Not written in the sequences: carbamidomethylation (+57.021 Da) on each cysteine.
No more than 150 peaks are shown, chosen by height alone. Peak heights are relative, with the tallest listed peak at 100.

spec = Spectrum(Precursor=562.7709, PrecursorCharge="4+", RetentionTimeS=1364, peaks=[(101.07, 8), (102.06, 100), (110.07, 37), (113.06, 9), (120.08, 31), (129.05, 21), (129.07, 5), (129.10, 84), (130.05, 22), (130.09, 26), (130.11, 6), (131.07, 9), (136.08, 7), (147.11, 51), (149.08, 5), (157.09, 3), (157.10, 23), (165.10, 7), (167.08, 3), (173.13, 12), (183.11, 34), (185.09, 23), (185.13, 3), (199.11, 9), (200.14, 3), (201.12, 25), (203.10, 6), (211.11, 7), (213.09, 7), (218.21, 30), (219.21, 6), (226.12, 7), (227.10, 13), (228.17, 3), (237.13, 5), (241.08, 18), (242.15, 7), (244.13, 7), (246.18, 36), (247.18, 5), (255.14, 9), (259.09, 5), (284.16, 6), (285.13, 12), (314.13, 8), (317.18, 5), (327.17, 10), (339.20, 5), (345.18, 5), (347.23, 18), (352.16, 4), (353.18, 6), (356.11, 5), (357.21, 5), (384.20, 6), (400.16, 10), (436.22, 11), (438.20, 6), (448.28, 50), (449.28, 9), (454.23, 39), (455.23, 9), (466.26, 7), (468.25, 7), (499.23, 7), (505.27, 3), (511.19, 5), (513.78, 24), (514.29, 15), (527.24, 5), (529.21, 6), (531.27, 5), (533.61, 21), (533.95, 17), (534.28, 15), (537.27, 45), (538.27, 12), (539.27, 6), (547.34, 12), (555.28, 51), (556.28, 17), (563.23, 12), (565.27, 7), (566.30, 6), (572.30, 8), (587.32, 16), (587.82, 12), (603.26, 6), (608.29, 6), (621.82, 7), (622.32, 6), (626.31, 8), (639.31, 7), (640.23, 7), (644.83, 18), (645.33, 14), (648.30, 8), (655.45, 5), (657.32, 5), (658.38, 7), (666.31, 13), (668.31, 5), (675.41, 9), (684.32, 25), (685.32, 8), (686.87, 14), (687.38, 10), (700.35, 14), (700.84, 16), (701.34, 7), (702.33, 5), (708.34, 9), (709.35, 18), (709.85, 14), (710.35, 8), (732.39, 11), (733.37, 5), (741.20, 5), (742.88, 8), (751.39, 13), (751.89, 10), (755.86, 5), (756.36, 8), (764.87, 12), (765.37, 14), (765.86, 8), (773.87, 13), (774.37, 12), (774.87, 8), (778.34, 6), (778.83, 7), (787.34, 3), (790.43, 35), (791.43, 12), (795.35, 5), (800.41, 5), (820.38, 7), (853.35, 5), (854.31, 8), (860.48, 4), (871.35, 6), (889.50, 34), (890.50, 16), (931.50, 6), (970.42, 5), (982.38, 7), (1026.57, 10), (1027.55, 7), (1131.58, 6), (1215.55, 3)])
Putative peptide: EVKDTEEEDFHVDQVTTVK (0.99)
Calculated monoisotopic mass: 2247.0543 Da
Intensity explained: 62%
Cleavages seen: 14 of 18
Organism: Homo sapiens
Measured neutral mass: 2247.054 Da
Order not shown by the fragments: E1-K3, D4-E6
Annotated peaks:
* 102.06 = a1
* 129.10 = y1-H2O
* 555.28 = b5-H2O
* 147.11 = y1
* 448.28 = y4
* 454.23 = b4-H2O
* 110.07 = imm. H
* 246.18 = y2
* 790.43 = y7
* 889.50 = y8
* 120.08 = imm. F
* 130.09 = y1-NH3
* 201.12 = a2
* 684.32 = b6-H2O
* 513.78 = y9++
* 185.09 = internal-TT-H2O
* 347.23 = y3
* 241.08 = internal-EE-H2O
* 644.83 = y11++
* 709.35 = y12++
* 556.28 = b5-H2O isotope
* 587.32 = y10++
* 700.84 = y12-NH3++
* 890.50 = y8 isotope
* 514.29 = y9++ isotope
* 645.33 = y11++ isotope
* 709.85 = y12++ isotope
* 700.35 = y12-H2O++
* 765.37 = y13-NH3++
* 773.87 = y13++
* 791.43 = y7 isotope
* 764.87 = y13-H2O++
* 285.13 = internal-FH
* 587.82 = y10++ isotope
* 774.37 = y13++ isotope
* 547.34 = y5
* 400.16 = internal-DFH
* 1026.57 = y9
* 327.17 = internal-KDT-H2O
* 449.28 = y4 isotope
* 455.23 = b4-H2O isotope
* 675.41 = y6
* 685.32 = b6-H2O isotope
* 710.35 = y12++ 2nd isotope
* 101.07 = imm. Q
* 774.87 = y13++ 2nd isotope
* 765.86 = y13-NH3++ isotope
* 211.11 = b2-H2O
* 658.38 = y6-NH3
* 244.13 = internal-KD
* 778.83 = b13-NH3++
* 701.34 = y12-NH3++ isotope
* 499.23 = internal-DFHV
* 529.21 = internal-EDFH
* 384.20 = internal-FHV
* 203.10 = internal-TT
* 130.11 = y1-H2O isotope
* 778.34 = b13-H2O++
* 259.09 = internal-EE
* 357.21 = b3
* 702.33 = b6
* 345.18 = internal-KDT
* 247.18 = y2 isotope
* 237.13 = internal-HV
* 339.20 = b3-H2O
* 352.16 = internal-HVD
* 228.17 = y2-H2O
* 787.34 = b13++
* 505.27 = y9-NH3++

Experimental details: The material is from Homo sapiens. The study compares the proteome of high density lipoprotein (HDL) particles from patients with chronic heart failure (NYHA class IIIb) with that from healthy controls, asking how HDL composition relates to its impaired vascular function. HDL from 5 controls and 5 patients was analysed by two-dimensional LC-MS/MS, with each sample split into 7 strong cation exchange salt-step fractions. HDL isolated from plasma, digested; peptides separated by strong cation exchange in salt steps (2–500 mM) followed by reversed-phase LC-MS/MS on a Q Exactive. Fragmentation used: HCD.